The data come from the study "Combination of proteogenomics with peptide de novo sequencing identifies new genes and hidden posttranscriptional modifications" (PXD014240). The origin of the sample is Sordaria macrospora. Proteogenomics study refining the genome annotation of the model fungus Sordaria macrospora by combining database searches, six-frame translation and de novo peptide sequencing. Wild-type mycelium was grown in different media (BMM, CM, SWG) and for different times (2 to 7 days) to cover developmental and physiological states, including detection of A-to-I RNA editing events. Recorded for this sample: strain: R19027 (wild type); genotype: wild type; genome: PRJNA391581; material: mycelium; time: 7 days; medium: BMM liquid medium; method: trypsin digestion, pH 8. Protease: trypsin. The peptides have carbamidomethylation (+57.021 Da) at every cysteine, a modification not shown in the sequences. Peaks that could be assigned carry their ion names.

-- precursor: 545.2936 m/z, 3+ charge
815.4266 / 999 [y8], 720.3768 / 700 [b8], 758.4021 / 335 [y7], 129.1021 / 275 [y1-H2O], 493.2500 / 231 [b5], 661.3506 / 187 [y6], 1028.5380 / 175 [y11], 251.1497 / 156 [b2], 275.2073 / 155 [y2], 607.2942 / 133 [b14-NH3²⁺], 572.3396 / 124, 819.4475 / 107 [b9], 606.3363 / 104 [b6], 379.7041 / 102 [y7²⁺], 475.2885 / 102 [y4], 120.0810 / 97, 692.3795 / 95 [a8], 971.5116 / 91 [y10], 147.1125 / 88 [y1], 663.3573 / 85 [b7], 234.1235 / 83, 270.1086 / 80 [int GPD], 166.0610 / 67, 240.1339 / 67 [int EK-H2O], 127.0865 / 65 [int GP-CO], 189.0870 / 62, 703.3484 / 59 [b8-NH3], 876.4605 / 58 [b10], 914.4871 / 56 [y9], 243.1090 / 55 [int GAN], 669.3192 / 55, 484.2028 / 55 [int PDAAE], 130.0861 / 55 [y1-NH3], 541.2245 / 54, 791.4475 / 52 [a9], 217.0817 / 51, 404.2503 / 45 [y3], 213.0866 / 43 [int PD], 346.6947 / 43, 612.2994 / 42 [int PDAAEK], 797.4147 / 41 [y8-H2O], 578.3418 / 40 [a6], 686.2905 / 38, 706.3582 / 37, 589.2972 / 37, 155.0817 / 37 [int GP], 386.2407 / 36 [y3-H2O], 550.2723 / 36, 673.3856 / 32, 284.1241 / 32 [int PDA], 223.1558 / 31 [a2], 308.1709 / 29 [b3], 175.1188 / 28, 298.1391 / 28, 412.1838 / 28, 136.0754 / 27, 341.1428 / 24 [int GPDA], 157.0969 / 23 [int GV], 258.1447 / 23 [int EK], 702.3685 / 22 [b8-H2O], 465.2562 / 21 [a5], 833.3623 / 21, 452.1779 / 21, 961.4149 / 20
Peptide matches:
1) IHGANIGGVGPDAAEKK: near certain
Calculated monoisotopic mass: 1632.8584 Da | Mass error: +0.4 ppm | Share of listed intensity explained: 84% | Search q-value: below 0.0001 | Precursor neutral mass: 1632.859 Da | Residues whose order the peaks leave open: I1-H2, A4-N5, D12-A13